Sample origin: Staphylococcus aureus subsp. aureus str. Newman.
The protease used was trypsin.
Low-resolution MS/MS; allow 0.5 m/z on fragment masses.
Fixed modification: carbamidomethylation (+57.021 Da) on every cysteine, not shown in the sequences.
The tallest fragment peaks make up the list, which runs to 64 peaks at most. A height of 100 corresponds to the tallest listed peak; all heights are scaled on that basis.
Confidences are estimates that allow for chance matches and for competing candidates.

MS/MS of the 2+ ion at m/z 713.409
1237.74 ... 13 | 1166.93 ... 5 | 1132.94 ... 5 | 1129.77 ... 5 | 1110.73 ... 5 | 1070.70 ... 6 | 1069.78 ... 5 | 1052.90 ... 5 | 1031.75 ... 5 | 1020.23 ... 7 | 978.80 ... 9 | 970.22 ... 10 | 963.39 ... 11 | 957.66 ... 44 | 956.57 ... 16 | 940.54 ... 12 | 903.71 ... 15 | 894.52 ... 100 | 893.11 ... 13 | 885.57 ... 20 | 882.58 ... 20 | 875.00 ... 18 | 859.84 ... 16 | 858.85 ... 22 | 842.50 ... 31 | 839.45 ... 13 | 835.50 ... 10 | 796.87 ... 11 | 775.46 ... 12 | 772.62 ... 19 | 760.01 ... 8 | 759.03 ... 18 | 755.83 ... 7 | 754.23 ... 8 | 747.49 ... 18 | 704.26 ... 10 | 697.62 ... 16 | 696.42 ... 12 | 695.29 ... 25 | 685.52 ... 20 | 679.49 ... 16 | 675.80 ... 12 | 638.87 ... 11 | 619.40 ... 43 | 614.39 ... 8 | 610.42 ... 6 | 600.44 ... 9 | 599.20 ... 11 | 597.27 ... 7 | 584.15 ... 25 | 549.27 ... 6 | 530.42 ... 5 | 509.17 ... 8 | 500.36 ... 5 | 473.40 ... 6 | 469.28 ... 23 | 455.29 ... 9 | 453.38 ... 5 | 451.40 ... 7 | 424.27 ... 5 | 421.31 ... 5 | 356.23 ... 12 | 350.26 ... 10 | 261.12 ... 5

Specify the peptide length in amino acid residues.
14 residues long.

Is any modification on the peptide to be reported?
No, nothing to report.

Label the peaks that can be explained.
747.49: y8, 957.66: y10, 1070.70: y11, 356.23: b3, 469.28: b4, 679.49: b6, 842.50: b7, 956.57: b9, 1237.74: b12, 451.40: b4-H2O, 549.27: b5-NH3, 882.58: b8-NH3, 704.26: p-H2O^2+

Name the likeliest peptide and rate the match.
QLNIPIYGGPLALG
Match confidence: 99%

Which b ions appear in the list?
b3, b4, b6, b7, b9 and b12.